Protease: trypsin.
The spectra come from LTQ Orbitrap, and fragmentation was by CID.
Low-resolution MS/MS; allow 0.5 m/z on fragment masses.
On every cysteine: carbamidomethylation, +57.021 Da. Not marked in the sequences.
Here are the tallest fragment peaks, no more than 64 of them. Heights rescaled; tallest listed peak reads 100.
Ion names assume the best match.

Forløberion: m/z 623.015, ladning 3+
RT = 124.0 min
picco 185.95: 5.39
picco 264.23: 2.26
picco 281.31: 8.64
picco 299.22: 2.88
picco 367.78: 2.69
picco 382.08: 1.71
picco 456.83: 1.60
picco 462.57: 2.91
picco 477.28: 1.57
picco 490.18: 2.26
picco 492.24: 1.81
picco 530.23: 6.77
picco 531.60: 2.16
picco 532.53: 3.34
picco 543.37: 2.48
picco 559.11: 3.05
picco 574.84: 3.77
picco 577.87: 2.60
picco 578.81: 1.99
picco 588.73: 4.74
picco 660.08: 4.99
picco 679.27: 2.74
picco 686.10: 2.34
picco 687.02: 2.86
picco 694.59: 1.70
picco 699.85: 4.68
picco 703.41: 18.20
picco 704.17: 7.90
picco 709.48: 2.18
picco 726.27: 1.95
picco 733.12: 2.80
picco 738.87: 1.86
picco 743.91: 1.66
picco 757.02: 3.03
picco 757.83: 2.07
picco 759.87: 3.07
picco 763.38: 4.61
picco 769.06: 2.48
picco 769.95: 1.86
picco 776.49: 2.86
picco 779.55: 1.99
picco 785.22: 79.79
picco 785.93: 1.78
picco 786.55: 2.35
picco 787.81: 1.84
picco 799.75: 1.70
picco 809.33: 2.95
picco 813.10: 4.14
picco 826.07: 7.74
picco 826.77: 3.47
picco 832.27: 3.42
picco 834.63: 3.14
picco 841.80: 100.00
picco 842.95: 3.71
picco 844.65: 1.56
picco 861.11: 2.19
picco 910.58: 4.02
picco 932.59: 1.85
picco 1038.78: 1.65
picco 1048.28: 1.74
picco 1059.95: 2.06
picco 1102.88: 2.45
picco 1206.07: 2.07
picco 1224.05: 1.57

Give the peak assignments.
mz,ion
281.31,b3-H2O
299.22,b3
574.84,y10++
703.41,y13++
769.06,b14++
785.22,y14++
841.80,y15++
861.11,b16++

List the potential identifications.
- GKLYSLGSGRWMLSLAK [high]

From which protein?
2',3'-cyclic-nucleotide 3'-phosphodiesterase (CNP, P06623), residues 349 to 365.

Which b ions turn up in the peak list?
b3, b14 and b16.

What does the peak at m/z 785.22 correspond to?
For m/z 785.22, the assignment is y14++: the last 14 residues (YSLGSGRWMLSLAK), charge 2+.

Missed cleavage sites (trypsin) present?
missed=2; after K2 and R10.